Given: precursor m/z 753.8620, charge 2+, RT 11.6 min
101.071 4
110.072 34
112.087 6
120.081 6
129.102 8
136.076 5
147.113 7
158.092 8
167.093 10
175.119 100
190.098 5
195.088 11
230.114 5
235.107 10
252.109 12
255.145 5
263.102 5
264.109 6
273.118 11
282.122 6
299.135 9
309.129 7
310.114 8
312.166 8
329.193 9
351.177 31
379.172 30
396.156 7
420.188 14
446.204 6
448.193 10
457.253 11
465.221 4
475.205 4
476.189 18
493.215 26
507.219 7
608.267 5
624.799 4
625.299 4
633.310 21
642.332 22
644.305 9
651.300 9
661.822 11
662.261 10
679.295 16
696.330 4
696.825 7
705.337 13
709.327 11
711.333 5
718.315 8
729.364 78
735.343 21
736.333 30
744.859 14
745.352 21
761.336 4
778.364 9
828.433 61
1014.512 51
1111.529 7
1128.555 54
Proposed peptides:
* PSGHNWVSGQGAGPR (very strong, 99%)
Formula: C64H95N23O20
Precursor mass error: -1.9 ppm
Share of listed intensity explained: 79%
Cleavages seen: 11 of 14
Source protein: Elongation factor 3A (YEF3, P16521)
Protein positions: 973-987
Taxon: Saccharomyces cerevisiae
Specificity: one end was not made by the enzyme
Peak assignments:
  175.119 y1
  729.364 y8
  828.433 y9
  1128.555 y11
  1014.512 y10
  110.072 imm(H)
  351.177 a4
  379.172 b4
  493.215 b5
  642.332 y7
  633.310 y12^2
  745.352 parent-NH3^2
  476.189 b5-NH3
  679.295 b6
  744.859 parent-H2O^2
  705.337 y14^2
  252.109 int HN
  195.088 int GH
  273.118 int SGQ
  661.822 y13^2
  457.253 y5
  167.093 int GH-CO
  329.193 y3
  778.364 b7
  651.300 a6
  312.166 y3-NH3
  158.092 y1-NH3
  309.129 int GHN
  696.825 y14-NH3^2
  1111.529 y11-NH3
  282.122 int SGH
  112.087 imm(R-NH3)
  264.109 int SGH-H2O
  255.145 y2-NH3
  625.299 y12-NH3^2 isotope
  465.221 a5
  761.336 b7-NH3
  475.205 b5-H2O
  696.330 y14-H2O^2
  624.799 y12-NH3^2
  101.071 imm(Q)

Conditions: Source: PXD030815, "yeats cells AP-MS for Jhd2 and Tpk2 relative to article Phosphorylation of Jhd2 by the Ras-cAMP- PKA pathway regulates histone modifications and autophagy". Sampled organism(s): Saccharomyces cerevisiae. The sample: material: affinity-purified protein complexes from cell lysate; medium: YPD rich medium; time: grown to OD600 1.0; extract: anti-FLAG or IgG bead affinity purification, on-bead trypsin digest. Protein cleavage by trypsin. MS2 spectra: HCD, acquired on Q Exactive HF.